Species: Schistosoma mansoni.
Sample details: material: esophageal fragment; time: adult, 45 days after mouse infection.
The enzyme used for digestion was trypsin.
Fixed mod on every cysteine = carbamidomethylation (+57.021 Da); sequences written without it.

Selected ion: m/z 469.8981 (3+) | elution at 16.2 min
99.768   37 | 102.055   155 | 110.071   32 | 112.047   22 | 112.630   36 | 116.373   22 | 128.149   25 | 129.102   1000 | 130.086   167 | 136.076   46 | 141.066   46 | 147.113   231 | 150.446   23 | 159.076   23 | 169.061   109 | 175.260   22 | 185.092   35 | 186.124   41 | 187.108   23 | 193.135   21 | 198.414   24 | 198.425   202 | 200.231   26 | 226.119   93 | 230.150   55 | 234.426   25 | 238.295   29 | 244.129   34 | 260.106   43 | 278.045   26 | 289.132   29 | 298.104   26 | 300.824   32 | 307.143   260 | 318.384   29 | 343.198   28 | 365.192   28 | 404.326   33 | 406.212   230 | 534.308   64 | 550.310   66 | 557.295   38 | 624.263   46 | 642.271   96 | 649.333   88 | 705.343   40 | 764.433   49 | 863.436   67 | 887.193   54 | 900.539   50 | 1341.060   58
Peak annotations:
a1 102.06
y1-H2O 129.10
y1-NH3 130.09
y1 147.11
a2 159.08
b2-H2O 169.06
y2-H2O 289.13
b3-H2O 298.10
y2 307.14
int. KDV 343.20
y3 406.21
y4 534.31
b6-H2O 642.27
y5 649.33
y7 863.44
Likeliest peptide: EGETKDVDKVCK, probability 99%
Mods: only the fixed ones
Formula: C57H98N16O23S
Theoretical neutral mass: 1406.6711 Da
Precursor mass error: +0.9 ppm
Bond coverage: 6 of 11
Observed mass: 1406.672 Da
Order not fixed by the main ion series: E1-K5, D6-V7